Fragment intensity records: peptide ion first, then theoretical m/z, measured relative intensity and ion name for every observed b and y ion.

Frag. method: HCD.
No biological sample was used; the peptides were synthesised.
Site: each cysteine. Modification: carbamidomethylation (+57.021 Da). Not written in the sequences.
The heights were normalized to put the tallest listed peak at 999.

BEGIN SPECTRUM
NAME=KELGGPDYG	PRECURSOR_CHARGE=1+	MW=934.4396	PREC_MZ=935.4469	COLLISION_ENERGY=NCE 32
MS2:
mz:239.103 ab:150 [y2]
mz:258.145 ab:180 [b2]
mz:371.229 ab:470 [b3]
mz:428.250 ab:290 [b4]
mz:451.182 ab:709 [y4]
mz:485.272 ab:619 [b5]
mz:508.204 ab:400 [y5]
mz:565.225 ab:190 [y6]
mz:582.325 ab:70 [b6]
mz:678.309 ab:420 [y7]
mz:697.352 ab:999 [b7]
mz:807.352 ab:60 [y8]
mz:860.415 ab:460 [b8]
END SPECTRUM

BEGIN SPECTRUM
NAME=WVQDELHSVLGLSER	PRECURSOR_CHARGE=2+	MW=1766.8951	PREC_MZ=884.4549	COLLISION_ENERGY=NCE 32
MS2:
mz:175.119 ab:320 [y1]
mz:286.155 ab:190 [b2]
mz:391.194 ab:100 [y3]
mz:414.214 ab:80 [b3]
mz:499.275 ab:160 [y9++]
mz:529.241 ab:70 [b4]
mz:561.299 ab:440 [y5]
mz:658.283 ab:100 [b5]
mz:674.383 ab:380 [y6]
mz:677.852 ab:50 [y12++]
mz:732.878 ab:200 [b13++]
mz:741.881 ab:330 [y13++]
mz:771.367 ab:60 [b6]
mz:773.452 ab:240 [y7]
mz:791.415 ab:260 [y14++]
mz:797.399 ab:50 [b14++]
mz:860.484 ab:859 [y8]
mz:908.426 ab:190 [b7]
mz:995.458 ab:70 [b8]
mz:997.543 ab:999 [y9]
mz:1094.526 ab:70 [b9]
mz:1110.627 ab:400 [y10]
mz:1207.611 ab:50 [b10]
mz:1239.669 ab:230 [y11]
mz:1354.696 ab:330 [y12]
mz:1464.748 ab:80 [b13]
mz:1482.755 ab:300 [y13]
END SPECTRUM

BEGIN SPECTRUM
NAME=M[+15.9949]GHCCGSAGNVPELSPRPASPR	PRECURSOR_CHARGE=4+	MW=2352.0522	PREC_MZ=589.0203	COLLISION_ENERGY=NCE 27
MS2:
mz:175.119 ab:20 [y1]
mz:402.891 ab:170 [y11+++]
mz:403.623 ab:30 [b7++]
mz:434.243 ab:20 [y8++]
mz:439.141 ab:20 [b8++]
mz:467.652 ab:40 [b9++]
mz:490.785 ab:50 [y9++]
mz:524.673 ab:130 [b10++]
mz:555.307 ab:50 [y10++]
mz:574.208 ab:90 [b11++]
mz:603.833 ab:999 [y11++]
mz:653.367 ab:50 [y12++]
mz:710.389 ab:60 [y13++]
mz:719.206 ab:20 [b6]
mz:738.900 ab:130 [y14++]
mz:774.418 ab:30 [y15++]
mz:806.238 ab:30 [b7]
mz:877.275 ab:20 [b8]
mz:934.296 ab:40 [b9]
mz:1048.339 ab:70 [b10]
mz:1147.408 ab:30 [b11]
END SPECTRUM

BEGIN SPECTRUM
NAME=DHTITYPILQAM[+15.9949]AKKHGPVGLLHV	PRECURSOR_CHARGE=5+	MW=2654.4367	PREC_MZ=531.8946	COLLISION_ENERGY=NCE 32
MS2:
mz:118.086 ab:203 [y1]
mz:253.093 ab:742 [b2]
mz:255.145 ab:837 [y2]
mz:284.640 ab:67 [b5++]
mz:354.141 ab:513 [b3]
mz:366.172 ab:27 [b6++]
mz:367.732 ab:108 [y7++]
mz:368.229 ab:175 [y3]
mz:396.242 ab:40 [y8++]
mz:414.698 ab:67 [b7++]
mz:464.772 ab:203 [y9++]
mz:467.225 ab:324 [b4]
mz:481.313 ab:27 [y4]
mz:491.950 ab:95 [y14+++]
mz:528.819 ab:54 [y10++]
mz:534.636 ab:216 [y15+++]
mz:538.335 ab:189 [y5]
mz:568.273 ab:878 [b5]
mz:572.331 ab:999 [y16+++]
mz:592.867 ab:54 [y11++]
mz:610.026 ab:391 [y17+++]
mz:628.385 ab:122 [y12++]
mz:637.403 ab:67 [y6]
mz:642.377 ab:864 [y18+++]
mz:701.903 ab:81 [y13++]
mz:737.422 ab:310 [y14++]
mz:791.477 ab:162 [y8]
mz:801.451 ab:149 [y15++]
mz:857.993 ab:230 [y16++]
mz:914.535 ab:27 [y17++]
mz:928.536 ab:81 [y9]
END SPECTRUM

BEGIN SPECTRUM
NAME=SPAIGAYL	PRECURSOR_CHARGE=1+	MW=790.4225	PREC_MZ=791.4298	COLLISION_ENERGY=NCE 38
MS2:
mz:185.092 ab:500 [b2]
mz:256.129 ab:999 [b3]
mz:295.165 ab:90 [y2]
mz:369.213 ab:40 [b4]
mz:426.235 ab:70 [b5]
mz:497.272 ab:30 [b6]
END SPECTRUM